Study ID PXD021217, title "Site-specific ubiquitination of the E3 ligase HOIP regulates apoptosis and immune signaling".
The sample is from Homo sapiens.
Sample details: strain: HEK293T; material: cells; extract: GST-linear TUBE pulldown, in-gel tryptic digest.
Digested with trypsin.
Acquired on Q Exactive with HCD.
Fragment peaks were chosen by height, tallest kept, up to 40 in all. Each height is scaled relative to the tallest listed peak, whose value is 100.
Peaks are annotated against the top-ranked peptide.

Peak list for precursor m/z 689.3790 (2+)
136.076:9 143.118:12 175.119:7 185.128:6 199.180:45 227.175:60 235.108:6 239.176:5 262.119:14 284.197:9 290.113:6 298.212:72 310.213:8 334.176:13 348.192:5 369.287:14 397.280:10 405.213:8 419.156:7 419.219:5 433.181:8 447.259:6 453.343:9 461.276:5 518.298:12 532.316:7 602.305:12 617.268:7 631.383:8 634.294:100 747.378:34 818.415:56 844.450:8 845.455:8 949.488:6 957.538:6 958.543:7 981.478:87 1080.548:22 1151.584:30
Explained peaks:
ion	m/z
y1	175.119
y5	634.294
y6	747.378
y7	818.415
y8	981.478
y9	1080.548
y10	1151.584
b2	227.175
b3	298.212
b4	397.280
b6	631.383
y3-NH3	433.181
y5-NH3	617.268
a2	199.180
a4	369.287
int LA	185.128
int YA	235.108
int LAV	284.197
int AVY	334.176
int YAL	348.192
int AVYA	405.213
int LAVY	447.259
imm. Y	136.076
Match: LLAVYALPSW(diox)GR - 0.85 or something else - 0.15
Modifications: dioxidation on W10; Molecular formula: C65H100N16O17; Theoretical neutral mass: 1376.7452 Da; Precursor error: -1.3 ppm; Share of listed intensity explained: 82%; From protein: E3 ubiquitin-protein ligase RNF31 (RNF31, Q96EP0); Residues: 647-658; Neutral mass: 1376.743 Da; Order not shown by the fragments: P8-G11